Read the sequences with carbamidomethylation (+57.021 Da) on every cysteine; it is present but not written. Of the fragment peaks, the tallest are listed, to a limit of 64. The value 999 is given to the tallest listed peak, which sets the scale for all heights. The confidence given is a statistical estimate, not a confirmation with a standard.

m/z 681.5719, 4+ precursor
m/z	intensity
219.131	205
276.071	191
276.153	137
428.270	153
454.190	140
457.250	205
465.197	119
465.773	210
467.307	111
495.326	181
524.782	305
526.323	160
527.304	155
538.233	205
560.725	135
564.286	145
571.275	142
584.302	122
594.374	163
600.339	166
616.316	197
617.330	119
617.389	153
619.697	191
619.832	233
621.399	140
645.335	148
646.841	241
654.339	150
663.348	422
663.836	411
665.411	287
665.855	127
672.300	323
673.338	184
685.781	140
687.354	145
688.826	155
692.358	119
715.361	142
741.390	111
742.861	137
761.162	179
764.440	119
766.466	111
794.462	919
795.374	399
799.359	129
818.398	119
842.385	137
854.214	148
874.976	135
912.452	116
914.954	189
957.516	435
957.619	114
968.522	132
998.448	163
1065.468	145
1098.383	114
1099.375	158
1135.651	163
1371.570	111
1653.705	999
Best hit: RGAPIVAEYLGGAVNCDAHHM[+15.9949]TDPR (confidence 60%); alternatively none of these (confidence 40%)
Annotation: 584.30 b12-NH3^2; 594.37 b6; 619.83 b13-NH3^2; 665.41 b7; 766.47 a8; 794.46 b8; 957.52 b9; 1065.47 y19^2; 1653.71 y15

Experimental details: Taxonomy: Arabidopsis thaliana. Protein cleavage by trypsin. Acquisition details: instrument timsTOF Pro, fragmentation CID.